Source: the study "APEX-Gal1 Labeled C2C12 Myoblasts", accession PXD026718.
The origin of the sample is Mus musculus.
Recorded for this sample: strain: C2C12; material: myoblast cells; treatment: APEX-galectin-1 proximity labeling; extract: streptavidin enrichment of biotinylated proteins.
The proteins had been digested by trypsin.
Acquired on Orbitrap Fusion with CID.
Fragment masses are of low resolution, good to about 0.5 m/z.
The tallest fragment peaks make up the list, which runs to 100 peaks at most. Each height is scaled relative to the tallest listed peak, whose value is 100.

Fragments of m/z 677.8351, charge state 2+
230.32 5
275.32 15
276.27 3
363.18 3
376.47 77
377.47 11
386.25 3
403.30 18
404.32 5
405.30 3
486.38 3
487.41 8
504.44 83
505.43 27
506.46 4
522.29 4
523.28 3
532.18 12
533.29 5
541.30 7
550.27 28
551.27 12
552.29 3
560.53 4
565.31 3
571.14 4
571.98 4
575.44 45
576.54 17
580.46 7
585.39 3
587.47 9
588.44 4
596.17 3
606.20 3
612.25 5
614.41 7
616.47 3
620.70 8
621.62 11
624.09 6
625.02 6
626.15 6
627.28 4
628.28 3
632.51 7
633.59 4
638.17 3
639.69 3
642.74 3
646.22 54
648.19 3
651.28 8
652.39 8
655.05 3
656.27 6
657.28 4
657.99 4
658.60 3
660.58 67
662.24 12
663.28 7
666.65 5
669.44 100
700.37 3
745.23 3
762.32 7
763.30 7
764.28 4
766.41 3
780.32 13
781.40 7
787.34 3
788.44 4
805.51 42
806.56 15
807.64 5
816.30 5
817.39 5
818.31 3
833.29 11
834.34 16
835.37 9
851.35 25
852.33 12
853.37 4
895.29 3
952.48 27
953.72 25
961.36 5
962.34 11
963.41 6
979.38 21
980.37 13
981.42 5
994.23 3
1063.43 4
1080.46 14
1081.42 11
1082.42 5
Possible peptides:
* NC[Carbamidomethyl]QFETAQK[TMT6plex] (near certain, 99%)
Calculated monoisotopic mass: 1353.6550 Da; Mass error: +0.5 ppm; Share of listed intensity explained: 54%; Bonds covered: 6 of 8; Species: Mus musculus; Order not shown by the fragments: N1-C2, E5-T6
Peak labels:
504.44: y2
376.47: y1
575.44: y3
805.51: y5
550.27: b4
505.43: y2 iso1
952.48: y6
851.35: b7
979.38: b8
403.30: b3 or y5++
576.54: y3 iso1
834.34: b7-NH3
806.56: y5 iso1
275.32: b2
1080.46: y7
980.37: b8 iso1
780.32: b6
852.33: b7 iso1
662.24: b5-NH3
551.27: b4 iso1
833.29: b7-H2O
377.47: y1 iso1
962.34: b8-NH3
1081.42: y7 iso1
835.37: b7-NH3 iso1
487.41: y2-NH3
781.40: b6 iso1
763.30: b6-NH3
762.32: b6-H2O
963.41: b8-NH3 iso1
961.36: b8-H2O
788.44: y5-NH3
386.25: b3-NH3
486.38: y2-H2O